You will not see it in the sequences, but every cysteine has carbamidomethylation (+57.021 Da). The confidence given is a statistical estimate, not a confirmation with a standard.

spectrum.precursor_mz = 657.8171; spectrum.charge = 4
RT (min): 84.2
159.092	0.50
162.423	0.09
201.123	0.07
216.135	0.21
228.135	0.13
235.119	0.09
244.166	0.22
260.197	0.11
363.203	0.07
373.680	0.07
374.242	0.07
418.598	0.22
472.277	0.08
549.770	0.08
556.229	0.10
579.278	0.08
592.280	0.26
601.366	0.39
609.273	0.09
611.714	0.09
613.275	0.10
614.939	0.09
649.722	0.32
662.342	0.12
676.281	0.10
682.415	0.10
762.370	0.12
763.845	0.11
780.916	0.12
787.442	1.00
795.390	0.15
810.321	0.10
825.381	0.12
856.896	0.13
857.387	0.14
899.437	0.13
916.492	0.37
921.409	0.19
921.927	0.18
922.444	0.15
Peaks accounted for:
260.197	y2+ +IK
374.242	y3+ +N
244.166	y4++ +L
601.366	y5+ +N
787.442	y6+ +W
916.492	y7+ +E
216.135	b2+ +SK
363.203	b3+ +F
579.278	b5+ +TD
763.845	b13++
856.896	b14++ +W
921.409	b15++ +E
201.123	internal LS
228.135	internal NL
159.092	immonium W
Potential peptides:
  SKFTDDDKHDHLSWEWNLNIK: high, 99%
PTMs: none
Elemental formula: C118H170N32O37
Precursor error: -0.4 ppm
Neutral mass: 2627.239 Da
Stretches of unproven order: S1-K2, T4-D5, D6-S13, I20-K21

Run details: Material from Carassius carassius was analysed. Recorded for this sample: material: brain; extract: phosphopeptides (TiO2 enrichment). The protease used was trypsin. Analysis was carried out on Q Exactive.